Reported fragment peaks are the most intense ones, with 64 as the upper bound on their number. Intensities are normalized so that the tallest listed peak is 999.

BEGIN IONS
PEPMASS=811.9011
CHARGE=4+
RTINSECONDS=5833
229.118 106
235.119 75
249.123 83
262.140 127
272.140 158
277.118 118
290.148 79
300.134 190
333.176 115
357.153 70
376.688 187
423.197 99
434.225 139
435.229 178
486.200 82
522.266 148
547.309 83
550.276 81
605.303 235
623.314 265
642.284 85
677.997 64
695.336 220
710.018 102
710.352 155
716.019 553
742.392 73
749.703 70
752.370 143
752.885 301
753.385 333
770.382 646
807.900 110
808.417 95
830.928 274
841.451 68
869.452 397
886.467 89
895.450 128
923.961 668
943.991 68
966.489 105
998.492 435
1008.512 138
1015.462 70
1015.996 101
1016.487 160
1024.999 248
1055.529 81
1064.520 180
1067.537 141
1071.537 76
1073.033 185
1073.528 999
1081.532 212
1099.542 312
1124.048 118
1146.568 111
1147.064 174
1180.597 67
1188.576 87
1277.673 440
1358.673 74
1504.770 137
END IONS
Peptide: HGLDVTFVETPW[Oxidation]GEGVPADRFEEILTADK (90%)
Modified residues: oxidation on W12
Calculated monoisotopic mass: 3243.5724 Da
Intensity explained: 77%
Bonds covered: 16 of 28
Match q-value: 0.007
Source protein: L-aspartate--glyoxylate aminotransferase (bhcA, A1B8Z3)
Taxon: Paracoccus denitrificans
Precursor neutral mass: 3243.575 Da
Residues whose order the peaks leave open: H1-D4, G15-V16, P17-I24, D28-K29
Fragment ions:
- 229.118: internal LD
- 249.123: internal TF
- 262.140: y2
- 272.140: internal PW[Oxidation]-CO
- 277.118: internal FE
- 300.134: internal PW[Oxidation]
- 333.176: y3
- 357.153: internal PW[Oxidation]G
- 376.688: b7-H2O 2+
- 423.197: b4
- 434.225: y4
- 435.229: b8 2+
- 486.200: internal PW[Oxidation]GE
- 522.266: b5
- 547.309: y5
- 550.276: b10 2+
- 605.303: b6-H2O
- 623.314: b6
- 642.284: internal PW[Oxidation]GEGV
- 716.019: y19 3+
- 742.392: a7
- 749.703: y20 3+
- 752.370: b7-H2O
- 752.885: y13 2+
- 753.385: y13 2+ M+1
- 770.382: b7
- 830.928: y15 2+
- 841.451: a8
- 869.452: b8
- 895.450: y16 2+
- 923.961: y17 2+
- 998.492: b9
- 1015.996: y18-H2O 2+
- 1016.487: y18-NH3 2+
- 1024.999: y18 2+
- 1064.520: y19-H2O 2+
- 1073.528: y19 2+
- 1081.532: b10-H2O
- 1099.542: b10
- 1124.048: y20 2+
- 1188.576: y21 2+
- 1504.770: y13

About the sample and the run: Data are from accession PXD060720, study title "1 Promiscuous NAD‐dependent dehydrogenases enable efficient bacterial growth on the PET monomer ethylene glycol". Material from Paracoccus denitrificans SD1 was analysed. The sample: material: cells. Digest: trypsin. The fragmentation method was HCD, and the measurements were made on Orbitrap Exploris 480.